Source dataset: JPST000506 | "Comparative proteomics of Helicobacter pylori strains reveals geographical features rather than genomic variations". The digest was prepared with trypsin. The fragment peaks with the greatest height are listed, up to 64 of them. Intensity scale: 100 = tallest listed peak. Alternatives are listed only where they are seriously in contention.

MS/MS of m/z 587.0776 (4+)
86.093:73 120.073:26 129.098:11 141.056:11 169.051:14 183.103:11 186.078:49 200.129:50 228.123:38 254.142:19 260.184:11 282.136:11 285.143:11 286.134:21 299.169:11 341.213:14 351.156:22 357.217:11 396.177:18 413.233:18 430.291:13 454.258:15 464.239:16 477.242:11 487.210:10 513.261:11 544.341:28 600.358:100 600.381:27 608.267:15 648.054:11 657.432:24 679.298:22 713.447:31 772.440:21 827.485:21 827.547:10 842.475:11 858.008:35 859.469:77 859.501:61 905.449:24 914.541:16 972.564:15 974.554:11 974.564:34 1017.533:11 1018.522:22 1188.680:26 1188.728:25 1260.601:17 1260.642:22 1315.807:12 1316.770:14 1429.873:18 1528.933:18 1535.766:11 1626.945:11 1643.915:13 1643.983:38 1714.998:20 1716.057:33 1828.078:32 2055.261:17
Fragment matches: 544.341 y5, 657.432 y6, 859.501 y8, 972.564 y9, 905.449 b7, 1018.522 b8, 1260.642 b10, 842.475 y8-NH3
Leading candidate: IKEEYQNLLELISDLNGILK (good, 90%)
Modified residues: none; Precursor mass error: -3.3 ppm; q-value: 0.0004; From protein: DNA gyrase subunit A (gyrA, A0A387L9J1); Position in protein: 447-466; Neutral mass: 2344.281 Da